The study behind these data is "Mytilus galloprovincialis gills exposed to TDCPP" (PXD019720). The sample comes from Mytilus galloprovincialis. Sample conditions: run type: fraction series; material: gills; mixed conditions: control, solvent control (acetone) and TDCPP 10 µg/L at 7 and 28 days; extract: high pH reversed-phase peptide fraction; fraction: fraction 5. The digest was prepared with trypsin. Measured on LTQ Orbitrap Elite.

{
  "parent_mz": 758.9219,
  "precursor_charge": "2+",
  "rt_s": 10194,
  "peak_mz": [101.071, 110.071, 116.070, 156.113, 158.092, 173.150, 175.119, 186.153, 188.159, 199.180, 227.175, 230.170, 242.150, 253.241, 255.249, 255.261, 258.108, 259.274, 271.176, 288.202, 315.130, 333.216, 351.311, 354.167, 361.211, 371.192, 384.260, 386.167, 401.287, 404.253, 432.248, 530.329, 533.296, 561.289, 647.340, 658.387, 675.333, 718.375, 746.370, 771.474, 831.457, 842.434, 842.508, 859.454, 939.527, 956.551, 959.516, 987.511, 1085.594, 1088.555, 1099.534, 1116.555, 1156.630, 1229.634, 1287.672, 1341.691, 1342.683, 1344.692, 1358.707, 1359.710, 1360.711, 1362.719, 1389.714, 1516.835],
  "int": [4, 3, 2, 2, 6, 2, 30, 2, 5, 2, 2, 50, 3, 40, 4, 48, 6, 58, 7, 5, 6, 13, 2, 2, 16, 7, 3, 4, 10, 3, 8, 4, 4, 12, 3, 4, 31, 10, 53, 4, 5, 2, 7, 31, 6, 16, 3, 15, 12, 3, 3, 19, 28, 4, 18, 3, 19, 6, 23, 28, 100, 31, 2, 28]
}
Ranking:
  (tmt)-MAENALQELLR: 0.99
Formula: C62[13C]4H114N17[15N]O20S | Theoretical neutral mass: 1515.8282 Da | Explained intensity: 53% | Bonds covered: 10 of 10 | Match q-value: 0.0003 | Residues whose order the peaks leave open: none
Fragment ions: 746.37: b_5 | 230.17: intact tag | 675.33: b_4 | 859.45: b_6 | 175.12: y_1 | 1156.63: y_10 | 1516.84: prec | 1116.56: b_8 | 361.21: b_1 | 956.55: y_8 | 987.51: b_7 | 333.22: a_1 | 561.29: b_3 | 1085.59: y_9 | 401.29: y_3 | 718.38: a_5 | 432.25: b_2 | 271.18: y_2-NH3 | 842.51: y_7 | 371.19: LQE internal | 315.13: AEN internal | 939.53: y_8-NH3 | 158.09: y_1-NH3 | 831.46: a_6 | 288.20: y_2 | 101.07: imm Q | 386.17: AENA internal | 1229.63: b_9 | 771.47: y_6 | 530.33: y_4 | 533.30: a_3 | 658.39: y_5 | 959.52: a_7 | 404.25: a_2 | 1088.56: a_8 | 384.26: y_3-NH3 | 1099.53: b_8-NH3 | 647.34: a_4 | 842.43: b_6-NH3